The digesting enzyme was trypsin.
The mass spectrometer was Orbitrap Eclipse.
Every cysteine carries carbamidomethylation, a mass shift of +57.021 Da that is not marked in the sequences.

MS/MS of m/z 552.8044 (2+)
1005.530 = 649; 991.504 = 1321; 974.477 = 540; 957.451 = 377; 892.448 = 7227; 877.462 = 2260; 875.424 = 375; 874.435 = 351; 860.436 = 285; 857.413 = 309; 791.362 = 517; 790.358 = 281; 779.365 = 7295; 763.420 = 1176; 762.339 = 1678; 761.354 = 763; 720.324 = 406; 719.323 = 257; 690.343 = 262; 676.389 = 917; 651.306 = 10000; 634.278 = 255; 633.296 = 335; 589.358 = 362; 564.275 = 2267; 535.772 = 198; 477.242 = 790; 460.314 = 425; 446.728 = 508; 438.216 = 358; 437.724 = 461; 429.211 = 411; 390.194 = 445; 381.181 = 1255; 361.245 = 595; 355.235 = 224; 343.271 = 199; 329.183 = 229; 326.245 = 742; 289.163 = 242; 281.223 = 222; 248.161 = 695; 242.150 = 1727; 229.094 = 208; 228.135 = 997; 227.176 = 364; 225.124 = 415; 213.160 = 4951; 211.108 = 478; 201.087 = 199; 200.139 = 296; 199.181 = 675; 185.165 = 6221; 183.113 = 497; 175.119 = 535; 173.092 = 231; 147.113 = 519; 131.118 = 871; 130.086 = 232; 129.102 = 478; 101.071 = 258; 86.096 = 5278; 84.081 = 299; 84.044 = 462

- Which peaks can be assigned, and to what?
  651.306 y(6) | 779.365 y(7) | 892.448 y(8) | 185.165 a(2) | 86.096 immonium L/I | 213.160 b(2) | 564.275 y(5) | 242.150 int LQ | 762.339 y(7)-NH3 | 381.181 y(7)-H2O 2+ | 477.242 y(4) | 761.354 y(7)-H2O | 326.245 b(3) | 199.181 int LL-CO | 1005.530 y(9) | 175.119 y(1) | 446.728 y(8) 2+ | 84.044 immonium Q-NH3 | 437.724 y(8)-H2O 2+ | 875.424 y(8)-NH3 | 227.176 int LL | 438.216 y(8)-NH3 2+ | 874.435 y(8)-H2O | 633.296 y(6)-H2O | 101.071 immonium Q | 634.278 y(6)-NH3 | 289.163 y(2) | 329.183 int LQS | 355.235 int LLQ

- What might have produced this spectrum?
  VLLQSSSTNR
Probability correct: 99%

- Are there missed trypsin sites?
  There are none.